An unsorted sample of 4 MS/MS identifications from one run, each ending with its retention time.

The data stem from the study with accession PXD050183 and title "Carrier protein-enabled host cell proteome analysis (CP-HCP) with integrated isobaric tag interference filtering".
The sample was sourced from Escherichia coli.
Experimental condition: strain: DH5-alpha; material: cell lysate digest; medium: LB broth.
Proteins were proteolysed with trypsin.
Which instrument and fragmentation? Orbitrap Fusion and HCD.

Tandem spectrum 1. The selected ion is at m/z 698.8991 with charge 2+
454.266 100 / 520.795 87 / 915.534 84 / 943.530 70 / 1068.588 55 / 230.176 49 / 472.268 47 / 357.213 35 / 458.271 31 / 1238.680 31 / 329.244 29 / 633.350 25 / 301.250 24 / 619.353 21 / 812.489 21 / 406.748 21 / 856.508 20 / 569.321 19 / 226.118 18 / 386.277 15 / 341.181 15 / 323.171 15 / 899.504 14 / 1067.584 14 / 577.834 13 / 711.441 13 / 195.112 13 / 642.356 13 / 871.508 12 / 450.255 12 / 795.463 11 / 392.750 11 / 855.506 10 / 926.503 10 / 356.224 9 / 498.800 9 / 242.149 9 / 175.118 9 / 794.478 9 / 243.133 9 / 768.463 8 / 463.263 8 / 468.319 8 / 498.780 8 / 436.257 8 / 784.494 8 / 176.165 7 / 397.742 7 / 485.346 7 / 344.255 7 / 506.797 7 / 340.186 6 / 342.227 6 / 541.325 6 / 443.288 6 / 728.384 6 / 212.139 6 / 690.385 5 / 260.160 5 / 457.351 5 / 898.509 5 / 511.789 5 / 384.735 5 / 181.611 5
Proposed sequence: [+229.1629]-RVPETMPPQL
How sure: very high
Marked peaks:
m/z 195.112: int PP
m/z 226.118: int PQ
m/z 242.149: y2-H2O
m/z 243.133: y2-NH3
m/z 260.160: y2
m/z 323.171: int PPQ
m/z 340.186: y3-NH3
m/z 357.213: y3
m/z 386.277: b1
m/z 397.742: b5-H2O²⁺
m/z 406.748: b5²⁺
m/z 436.257: y4-H2O
m/z 454.266: y4
m/z 457.351: a2
m/z 463.263: b6-H2O²⁺
m/z 468.319: b2-NH3
m/z 472.268: b6²⁺
m/z 485.346: b2
m/z 511.789: b7-H2O²⁺
m/z 520.795: b7²⁺
m/z 569.321: b8²⁺
m/z 633.350: b9²⁺
m/z 690.385: p-NH3²⁺
m/z 711.441: b4
m/z 784.494: a5
m/z 794.478: b5-H2O
m/z 795.463: b5-NH3
m/z 812.489: b5
m/z 915.534: a6
m/z 926.503: b6-NH3
m/z 943.530: b6
Eluted at 20.3 min

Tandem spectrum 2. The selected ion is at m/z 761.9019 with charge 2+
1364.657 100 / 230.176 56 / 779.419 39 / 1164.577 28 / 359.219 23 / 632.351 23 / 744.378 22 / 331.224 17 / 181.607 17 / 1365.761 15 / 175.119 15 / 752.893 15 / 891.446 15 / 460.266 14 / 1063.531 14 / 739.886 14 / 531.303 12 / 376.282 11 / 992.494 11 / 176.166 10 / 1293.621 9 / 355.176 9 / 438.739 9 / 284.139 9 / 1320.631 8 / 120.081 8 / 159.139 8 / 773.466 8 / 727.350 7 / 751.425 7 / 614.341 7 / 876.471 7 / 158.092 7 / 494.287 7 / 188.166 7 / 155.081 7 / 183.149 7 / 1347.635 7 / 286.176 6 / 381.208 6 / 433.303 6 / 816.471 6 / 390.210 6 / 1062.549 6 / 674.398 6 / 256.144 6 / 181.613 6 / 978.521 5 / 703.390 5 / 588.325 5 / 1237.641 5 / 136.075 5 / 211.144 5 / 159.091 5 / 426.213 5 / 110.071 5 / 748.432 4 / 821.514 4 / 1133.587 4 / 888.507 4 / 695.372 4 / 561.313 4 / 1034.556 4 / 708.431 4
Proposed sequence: [+229.1629]-ETATFPWAASGR
How sure: very high
Marked peaks:
m/z 120.081: imm F
m/z 158.092: y1-NH3
m/z 159.091: imm W
m/z 175.119: y1
m/z 256.144: int PW-CO
m/z 284.139: int PW
m/z 331.224: a1
m/z 355.176: int PWA
m/z 359.219: b1
m/z 390.210: y4
m/z 426.213: int PWAA
m/z 460.266: b2
m/z 531.303: b3
m/z 614.341: b4-H2O
m/z 632.351: b4
m/z 727.350: y7-NH3
m/z 744.378: y7
m/z 751.425: a5
m/z 752.893: p-H2O²⁺
m/z 779.419: b5
m/z 876.471: b6
m/z 891.446: y8
m/z 992.494: y9
m/z 1034.556: a7
m/z 1062.549: b7
m/z 1063.531: y10
m/z 1133.587: b8
m/z 1164.577: y11
Eluted at 27.0 min

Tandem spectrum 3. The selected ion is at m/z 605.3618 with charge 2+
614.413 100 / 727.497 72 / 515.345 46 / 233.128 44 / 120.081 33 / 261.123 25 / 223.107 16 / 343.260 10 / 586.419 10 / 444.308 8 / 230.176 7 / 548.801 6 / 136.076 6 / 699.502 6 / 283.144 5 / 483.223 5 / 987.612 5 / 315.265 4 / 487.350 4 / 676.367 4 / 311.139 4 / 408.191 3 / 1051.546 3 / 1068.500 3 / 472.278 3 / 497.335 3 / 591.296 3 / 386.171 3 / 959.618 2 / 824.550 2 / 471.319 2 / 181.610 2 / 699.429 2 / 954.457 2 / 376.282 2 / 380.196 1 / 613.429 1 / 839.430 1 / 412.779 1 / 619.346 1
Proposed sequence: [+229.1629]-ITAVIPYFG
How sure: very high
Marked peaks:
m/z 120.081: imm F
m/z 136.076: imm Y
m/z 223.107: y2
m/z 233.128: int PY-CO
m/z 261.123: int PY
m/z 283.144: int YF-CO
m/z 311.139: int YF
m/z 315.265: a1
m/z 343.260: b1
m/z 386.171: y3
m/z 408.191: int PYF
m/z 444.308: b2
m/z 483.223: y4
m/z 487.350: a3
m/z 497.335: b3-H2O
m/z 515.345: b3
m/z 586.419: a4
m/z 614.413: b4
m/z 699.502: a5
m/z 727.497: b5
m/z 824.550: b6
m/z 959.618: a7
m/z 987.612: b7
Eluted at 87.6 min

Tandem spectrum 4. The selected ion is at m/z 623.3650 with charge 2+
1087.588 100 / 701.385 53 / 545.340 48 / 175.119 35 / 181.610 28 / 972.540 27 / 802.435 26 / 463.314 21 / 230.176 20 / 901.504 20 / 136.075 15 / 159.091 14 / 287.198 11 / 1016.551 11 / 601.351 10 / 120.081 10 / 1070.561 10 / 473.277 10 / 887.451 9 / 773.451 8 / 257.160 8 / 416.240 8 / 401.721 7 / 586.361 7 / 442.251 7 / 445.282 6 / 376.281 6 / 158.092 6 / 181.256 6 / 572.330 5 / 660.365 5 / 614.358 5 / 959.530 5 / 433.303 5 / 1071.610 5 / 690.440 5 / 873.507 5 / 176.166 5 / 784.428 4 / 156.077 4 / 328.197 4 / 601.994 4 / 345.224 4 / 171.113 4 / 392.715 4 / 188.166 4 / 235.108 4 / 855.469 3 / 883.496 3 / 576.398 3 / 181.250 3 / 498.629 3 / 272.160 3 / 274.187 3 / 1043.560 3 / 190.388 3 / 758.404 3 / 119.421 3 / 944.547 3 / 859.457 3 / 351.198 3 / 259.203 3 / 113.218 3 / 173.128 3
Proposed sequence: [+229.1629]-GWLDTVAVR
How sure: very high
Marked peaks:
m/z 158.092: y1-NH3
m/z 159.091: imm W
m/z 171.113: int VA
m/z 175.119: y1
m/z 257.160: y2-NH3
m/z 272.160: int TVA
m/z 274.187: y2
m/z 328.197: y3-NH3
m/z 345.224: y3
m/z 445.282: a2
m/z 473.277: b2
m/z 545.340: y5
m/z 586.361: b3
m/z 614.358: p-H2O²⁺
m/z 660.365: y6
m/z 701.385: b4
m/z 773.451: y7
m/z 784.428: b5-H2O
m/z 802.435: b5
m/z 873.507: a6
m/z 883.496: b6-H2O
m/z 901.504: b6
m/z 944.547: a7
m/z 959.530: y8
m/z 972.540: b7
m/z 1071.610: b8
Eluted at 36.4 min